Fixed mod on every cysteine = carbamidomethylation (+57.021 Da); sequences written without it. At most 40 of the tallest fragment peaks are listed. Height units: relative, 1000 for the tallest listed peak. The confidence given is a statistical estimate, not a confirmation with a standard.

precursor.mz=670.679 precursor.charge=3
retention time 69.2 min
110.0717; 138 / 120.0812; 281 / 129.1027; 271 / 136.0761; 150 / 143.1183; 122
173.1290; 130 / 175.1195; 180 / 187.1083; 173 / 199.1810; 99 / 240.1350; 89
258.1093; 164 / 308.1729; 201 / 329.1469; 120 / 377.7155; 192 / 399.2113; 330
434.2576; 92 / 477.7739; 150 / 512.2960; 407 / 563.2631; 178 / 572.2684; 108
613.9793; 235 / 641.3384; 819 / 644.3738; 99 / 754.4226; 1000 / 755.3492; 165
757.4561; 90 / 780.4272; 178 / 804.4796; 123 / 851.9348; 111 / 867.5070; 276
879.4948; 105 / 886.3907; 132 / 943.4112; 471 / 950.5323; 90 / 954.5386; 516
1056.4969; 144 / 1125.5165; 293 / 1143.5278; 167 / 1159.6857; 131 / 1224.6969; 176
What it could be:
#1 AVHNFADMGLSILEISHR, probability 99%
Formula: C88H140N26O26S; Cleavages seen: 12 of 17; Order taken from the database: A1-V2, N4-D7, S16-H17
Fragment annotation: immonium H at 110.0717, immonium F at 120.0812, a2 at 143.1183, y1 at 175.1195, b3 at 308.1729, y6++ at 377.7155, y3 at 399.2113, y7++ at 434.2576, y8++ at 477.7739, y4 at 512.2960, b11-H2O++ at 563.2631, b11++ at 572.2684, y16+++ at 613.9793, y5 at 641.3384, y6 at 754.4226, b7 at 755.3492, y15++ at 851.9348, y7 at 867.5070, b8 at 886.3907, b9 at 943.4112, y8 at 954.5386, b10 at 1056.4969, b11-H2O at 1125.5165, b11 at 1143.5278

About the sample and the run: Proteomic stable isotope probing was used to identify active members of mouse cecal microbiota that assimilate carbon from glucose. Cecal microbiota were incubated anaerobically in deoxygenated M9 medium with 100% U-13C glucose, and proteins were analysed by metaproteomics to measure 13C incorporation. The sample: organism: mouse cecal microbiota; treatment: 100% U-13C glucose labelling; medium: deoxygenated M9 medium with 0.3 g/L sodium thioglycolate; setting: anaerobic incubation. The protease used was trypsin. Spectra from Orbitrap Fusion Lumos, fragmentation method HCD.